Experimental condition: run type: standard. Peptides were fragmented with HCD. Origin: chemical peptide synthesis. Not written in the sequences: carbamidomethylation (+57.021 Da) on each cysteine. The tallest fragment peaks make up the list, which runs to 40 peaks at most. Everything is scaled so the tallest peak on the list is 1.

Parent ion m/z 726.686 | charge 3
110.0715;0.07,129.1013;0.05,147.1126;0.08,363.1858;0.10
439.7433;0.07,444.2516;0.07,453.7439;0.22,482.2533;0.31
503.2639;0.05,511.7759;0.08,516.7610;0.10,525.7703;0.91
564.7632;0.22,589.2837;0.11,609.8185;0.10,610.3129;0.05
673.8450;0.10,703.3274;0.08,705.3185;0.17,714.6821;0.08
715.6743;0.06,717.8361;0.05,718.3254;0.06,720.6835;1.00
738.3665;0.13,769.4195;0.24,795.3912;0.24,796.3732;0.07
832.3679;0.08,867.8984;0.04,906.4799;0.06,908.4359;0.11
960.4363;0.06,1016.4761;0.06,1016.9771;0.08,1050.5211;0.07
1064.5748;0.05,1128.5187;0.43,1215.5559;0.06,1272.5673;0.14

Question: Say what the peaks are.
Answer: y1+ +K at 147.1126, y3+ +SE at 363.1858, y5+ +PE at 589.2837, y6+ +N at 703.3274, y7+ +E at 832.3679, y8+ +Q at 960.4363, y10+ +PA at 1128.5187, y10++ at 564.7632, y11+ +S at 1215.5559, y12+ +G at 1272.5673, y13++ +H at 705.3185, y16++ +PLD at 867.8984, b4+ at 444.2516, b7+ +PLD at 769.4195, b8+ +H at 906.4799, b8++ at 453.7439, b9++ +G at 482.2533, b10+ +S at 1050.5211, b10++ at 525.7703, b12++ +PA at 609.8185, b13++ +Q at 673.8450, b14++ +E at 738.3665, b15++ +N at 795.3912, b17++ +PE at 908.4359, b19++ +SE at 1016.4761, y1-H2O+ at 129.1013, b10-H2O++ at 516.7610, prec-H2O+++ at 720.6835, immonium H at 110.0715, b19++ iso1 at 1016.9771

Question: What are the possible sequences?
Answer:
  RSSLPLDHGSPAQENPESEK (0.99)

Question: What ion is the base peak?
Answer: At m/z 720.6835: prec-H2O+++, corresponding to the whole peptide after loss of water.

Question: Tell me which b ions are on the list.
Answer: b4, b7, b8, b9, b10, b12, b13, b14, b15, b17 and b19.

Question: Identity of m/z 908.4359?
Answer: The ion observed at m/z 908.4359 is b17++. It represents the first 17 residues (RSSLPLDHGSPAQENPE), charge 2+.